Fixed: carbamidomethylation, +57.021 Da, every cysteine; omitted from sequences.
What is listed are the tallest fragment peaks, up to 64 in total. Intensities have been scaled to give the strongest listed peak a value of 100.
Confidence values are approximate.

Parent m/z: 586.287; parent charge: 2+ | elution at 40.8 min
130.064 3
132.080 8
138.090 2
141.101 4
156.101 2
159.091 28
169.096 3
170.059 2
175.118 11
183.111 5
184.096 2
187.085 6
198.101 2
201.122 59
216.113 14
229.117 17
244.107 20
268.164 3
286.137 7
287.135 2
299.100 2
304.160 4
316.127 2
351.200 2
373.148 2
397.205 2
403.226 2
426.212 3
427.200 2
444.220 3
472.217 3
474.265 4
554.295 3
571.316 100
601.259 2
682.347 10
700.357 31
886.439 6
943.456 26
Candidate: DLGWEPAVER
P(correct): 0.99
Molecular formula: C52H78N14O17; Calculated mass: 1170.5669 Da; Matched intensity: 90%; Bonds covered: 8 of 9; Neutral mass: 1170.559 Da; Residues the ladder does not order: D1-L2
Fragment ions: 141.10 (internal PA-CO), 159.09 (imm W), 169.10 (internal PA), 175.12 (y1), 201.12 (a2), 216.11 (internal GW-CO), 229.12 (b2), 244.11 (internal GW), 268.16 (internal PAV), 286.14 (b3), 287.14 (y2-NH3), 304.16 (y2), 316.13 (internal WE), 373.15 (internal GWE), 397.21 (internal EPAV), 403.23 (y3), 444.22 (a4), 472.22 (b4), 474.27 (y4), 554.30 (y5-NH3), 571.32 (y5), 601.26 (b5), 682.35 (y6-H2O), 700.36 (y6), 886.44 (y7), 943.46 (y8)

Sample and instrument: The sample derives from Homo sapiens. Protease: trypsin. Spectra were acquired by HCD fragmentation.